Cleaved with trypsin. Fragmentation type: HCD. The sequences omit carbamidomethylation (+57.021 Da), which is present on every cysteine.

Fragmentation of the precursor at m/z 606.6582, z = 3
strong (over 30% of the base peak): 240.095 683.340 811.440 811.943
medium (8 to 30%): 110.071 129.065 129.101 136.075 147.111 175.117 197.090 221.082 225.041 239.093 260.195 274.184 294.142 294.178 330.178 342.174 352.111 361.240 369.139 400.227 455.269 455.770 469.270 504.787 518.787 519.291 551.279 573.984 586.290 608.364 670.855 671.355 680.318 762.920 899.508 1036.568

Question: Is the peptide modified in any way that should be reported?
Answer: Yes, this peptide has acetylation on the N-terminus.

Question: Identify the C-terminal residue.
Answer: Arginine, R.

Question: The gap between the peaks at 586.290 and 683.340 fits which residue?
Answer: Peak-to-peak difference 97.050; matches proline (P), residue mass 97.053.

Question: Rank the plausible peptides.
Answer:
1. [+42.0106]-GPPLAPRPAHVPGEAGPR	99%

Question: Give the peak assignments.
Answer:
m/z 110.071: imm. H
m/z 129.065: int(AG)
m/z 175.117: y1
m/z 197.090: b2
m/z 294.142: b3
m/z 342.174: y7^2
m/z 400.227: y4
m/z 518.787: b10^2
m/z 519.291: b10^2 M+1
m/z 586.290: y6
m/z 670.855: y13^2
m/z 671.355: y13^2 M+1
m/z 683.340: y7
m/z 762.920: y15^2
m/z 811.440: y16^2
m/z 811.943: y16^2 M+1
m/z 899.508: b9
m/z 1036.568: b10